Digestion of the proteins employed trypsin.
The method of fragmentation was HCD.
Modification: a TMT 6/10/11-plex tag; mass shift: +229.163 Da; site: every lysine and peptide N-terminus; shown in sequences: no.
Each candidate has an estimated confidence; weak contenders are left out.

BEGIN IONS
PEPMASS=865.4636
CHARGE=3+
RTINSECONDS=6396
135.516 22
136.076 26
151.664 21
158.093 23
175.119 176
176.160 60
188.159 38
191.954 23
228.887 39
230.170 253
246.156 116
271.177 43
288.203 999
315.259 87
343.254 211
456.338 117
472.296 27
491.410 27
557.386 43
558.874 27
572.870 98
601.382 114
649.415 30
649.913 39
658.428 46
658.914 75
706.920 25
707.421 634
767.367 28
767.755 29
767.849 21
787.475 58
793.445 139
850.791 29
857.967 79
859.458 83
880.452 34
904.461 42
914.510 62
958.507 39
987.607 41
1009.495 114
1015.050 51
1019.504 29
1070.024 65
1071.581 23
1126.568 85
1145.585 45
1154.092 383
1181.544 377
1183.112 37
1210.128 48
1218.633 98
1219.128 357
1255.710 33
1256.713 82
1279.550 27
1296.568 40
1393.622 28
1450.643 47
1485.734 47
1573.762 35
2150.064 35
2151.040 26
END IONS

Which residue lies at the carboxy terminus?
R, arginine.

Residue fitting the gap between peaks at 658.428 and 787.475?
The residue matching the gap of 129.047 is glutamate (E), residue mass 129.043.

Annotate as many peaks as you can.
136.076: immonium Y
158.093: y1-NH3
175.119: y1
230.170: intact tag
271.177: y2-NH3
288.203: y2
315.259: a1
343.254: b1
456.338: b2
557.386: b3
572.870: b6++
601.382: b7++
649.913: b8++
658.428: b4
707.421: b9++
767.367: y6
787.475: b5
793.445: b11++
857.967: b12++
859.458: prec-H2O+++
880.452: y7
904.461: y14++
914.510: b13++
1009.495: y8
1015.050: b15++
1019.504: y16++
1070.024: y17++
1126.568: y18++
1145.585: b17-NH3++
1154.092: b17++
1181.544: y10
1279.550: y11-NH3
1296.568: y11
1393.622: y12
1450.643: y13

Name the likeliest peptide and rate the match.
{"LITTEKGPN[+0.9840]GDEISNYDLR": 0.99}

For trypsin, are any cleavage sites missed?
Count: 1. Location: after K6.

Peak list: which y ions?
y1, y2, y6, y7, y8, y10, y11, y12, y13, y14, y16, y17 and y18.

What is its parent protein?
S-ribosylhomocysteine lyase (luxS, A1XC58), residues 21 to 39.